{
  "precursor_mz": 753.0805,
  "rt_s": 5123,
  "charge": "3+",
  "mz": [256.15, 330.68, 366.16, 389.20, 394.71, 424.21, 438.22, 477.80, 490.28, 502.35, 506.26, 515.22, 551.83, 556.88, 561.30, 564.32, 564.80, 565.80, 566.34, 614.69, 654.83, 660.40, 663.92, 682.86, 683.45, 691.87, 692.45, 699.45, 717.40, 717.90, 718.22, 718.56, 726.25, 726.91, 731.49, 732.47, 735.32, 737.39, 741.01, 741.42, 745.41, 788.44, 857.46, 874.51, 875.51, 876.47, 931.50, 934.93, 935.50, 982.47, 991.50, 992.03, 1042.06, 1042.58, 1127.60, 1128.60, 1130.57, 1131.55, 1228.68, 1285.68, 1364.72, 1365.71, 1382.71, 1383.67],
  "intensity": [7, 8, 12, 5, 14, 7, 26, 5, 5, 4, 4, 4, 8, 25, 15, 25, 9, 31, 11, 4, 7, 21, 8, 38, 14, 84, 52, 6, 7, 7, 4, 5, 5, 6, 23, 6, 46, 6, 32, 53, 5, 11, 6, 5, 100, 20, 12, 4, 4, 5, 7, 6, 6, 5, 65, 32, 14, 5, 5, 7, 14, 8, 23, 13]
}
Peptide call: (+304.21)-GQAVAGSPGTPVWNELLTR
P(correct): 99%
Molecular formula: C94[13C]7H162N26[15N]2O30
Mass error: +0.4 ppm
Matched intensity: 74%
Bond coverage: 15 of 18
Source protein: SgaA-like protein (KY5_5982c, A0A291QGR2)
Protein positions: 155-173
Precursor neutral mass: 2256.220 Da
Peak identities: b4++ at 330.68 | b5++ at 366.16 | y3 at 389.20 | b6++ at 394.71 | b7++ at 438.22 | b2 at 490.28 | y4 at 502.35 | b9-H2O++ at 506.26 | b9++ at 515.22 | b10-H2O++ at 556.88 | b3 at 561.30 | y9++ at 564.32 | b10++ at 565.80 | b12-H2O++ at 654.83 | b4 at 660.40 | b12++ at 663.92 | y12-H2O++ at 682.86 | y12++ at 691.87 | b5 at 731.49 | b5 M+1 at 732.47 | y13++ at 735.32 | y6 at 745.41 | b6 at 788.44 | b7-H2O at 857.46 | b7 at 875.51 | b7 M+1 at 876.47 | y7 at 931.50 | b16++ at 934.93 | b17-H2O++ at 982.47 | b17++ at 991.50 | b18++ at 1042.06 | y9 at 1127.60 | y9 M+1 at 1128.60 | b10 at 1130.57 | b10 M+1 at 1131.55 | y10 at 1228.68 | y11 at 1285.68 | y12-H2O at 1364.72 | y12-H2O M+1 at 1365.71 | y12 at 1382.71 | y12 M+1 at 1383.67

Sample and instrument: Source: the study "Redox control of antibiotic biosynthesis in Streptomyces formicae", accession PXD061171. The material is from Streptomyces formicae. Experimental condition: material: whole-cell biomass; medium: SFM agar; time: 5 days growth. Digestion was done with trypsin. Mass spectrometer Orbitrap Eclipse, fragmentation CID. MS2 resolution: low (0.5 m/z tolerance).